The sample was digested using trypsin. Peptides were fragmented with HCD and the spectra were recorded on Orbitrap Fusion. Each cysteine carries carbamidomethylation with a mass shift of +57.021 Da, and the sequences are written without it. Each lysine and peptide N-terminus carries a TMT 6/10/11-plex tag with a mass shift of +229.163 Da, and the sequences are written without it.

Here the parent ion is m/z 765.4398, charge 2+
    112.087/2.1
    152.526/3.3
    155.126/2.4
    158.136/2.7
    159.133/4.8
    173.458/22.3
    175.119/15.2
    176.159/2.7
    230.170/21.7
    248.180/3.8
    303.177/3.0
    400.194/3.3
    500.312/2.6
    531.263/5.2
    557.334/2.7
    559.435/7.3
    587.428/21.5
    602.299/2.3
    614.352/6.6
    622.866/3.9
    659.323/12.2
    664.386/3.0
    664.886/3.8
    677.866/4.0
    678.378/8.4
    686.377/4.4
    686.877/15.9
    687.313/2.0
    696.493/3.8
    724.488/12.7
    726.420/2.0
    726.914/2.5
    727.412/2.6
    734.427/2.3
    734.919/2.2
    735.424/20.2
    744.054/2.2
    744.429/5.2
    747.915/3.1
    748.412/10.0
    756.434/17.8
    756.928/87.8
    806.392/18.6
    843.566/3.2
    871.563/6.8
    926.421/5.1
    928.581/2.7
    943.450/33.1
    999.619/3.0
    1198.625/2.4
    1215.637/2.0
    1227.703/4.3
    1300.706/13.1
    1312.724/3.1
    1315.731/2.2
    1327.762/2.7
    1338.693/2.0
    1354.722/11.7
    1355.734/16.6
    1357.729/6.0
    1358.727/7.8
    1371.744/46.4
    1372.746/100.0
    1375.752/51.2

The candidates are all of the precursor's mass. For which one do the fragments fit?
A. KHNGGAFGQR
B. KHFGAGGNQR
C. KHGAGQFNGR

Answer B: KHFGAGGNQR.

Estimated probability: 99%
Assignments:
112.087  immonium R-NH3
175.119  y1
230.170  intact tag
303.177  y2
400.194  y3-NH3
500.312  b5²⁺
531.263  y5
557.334  b7²⁺
559.435  a1
587.428  b1
602.299  y6
614.352  b8²⁺
659.323  y7
678.378  b9²⁺
696.493  a2
724.488  b2
756.434  precursor-H2O²⁺
756.928  precursor-NH3²⁺
806.392  y8
843.566  a3
871.563  b3
926.421  y9-NH3
928.581  b4
943.450  y9
999.619  b5
1227.703  b8